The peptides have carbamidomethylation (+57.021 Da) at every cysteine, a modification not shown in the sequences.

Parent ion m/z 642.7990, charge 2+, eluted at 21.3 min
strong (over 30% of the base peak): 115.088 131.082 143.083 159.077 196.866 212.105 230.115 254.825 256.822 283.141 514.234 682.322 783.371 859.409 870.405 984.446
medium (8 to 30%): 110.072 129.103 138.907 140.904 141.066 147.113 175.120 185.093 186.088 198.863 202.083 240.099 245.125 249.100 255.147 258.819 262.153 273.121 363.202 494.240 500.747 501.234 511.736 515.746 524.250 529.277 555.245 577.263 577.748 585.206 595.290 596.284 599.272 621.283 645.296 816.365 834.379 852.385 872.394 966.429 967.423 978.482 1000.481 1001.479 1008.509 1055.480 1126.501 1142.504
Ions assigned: 175.120: y1; 262.153: y2; 363.202: y3; 494.240: y4; 595.290: y5; 682.322: y6; 783.371: y7; 870.405: y8; 984.446: y9; 1055.480: y10; 1142.504: y11; 143.083: b2; 230.115: b3; 245.125: y2-NH3; 852.385: y8-H2O; 966.429: y9-H2O; 967.423: y9-NH3; 212.105: b3-H2O; 283.141: b4-H2O; 115.088: a2; 131.082: internal AS-CO; 141.066: internal AS-H2O; 159.077: internal AS; 186.088: internal AN; 202.083: internal NS; 273.121: internal SAN
Proposed peptide: AASANSTSTMTSR - 99%
Modifications: none | Formula: C48H85N17O22S | Theoretical neutral mass: 1283.5776 Da | Share of listed intensity explained: 56% | Bond coverage: 11 of 12 | Species: Candida albicans | Order not fixed by the main ion series: none

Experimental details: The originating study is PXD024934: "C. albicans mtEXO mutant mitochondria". The biological source of the sample is Candida albicans. Sample conditions: material: isolated mitochondria; extract: FASP trypsin digest. Digestion enzyme: trypsin. Acquisition: HCD on LTQ Orbitrap Elite.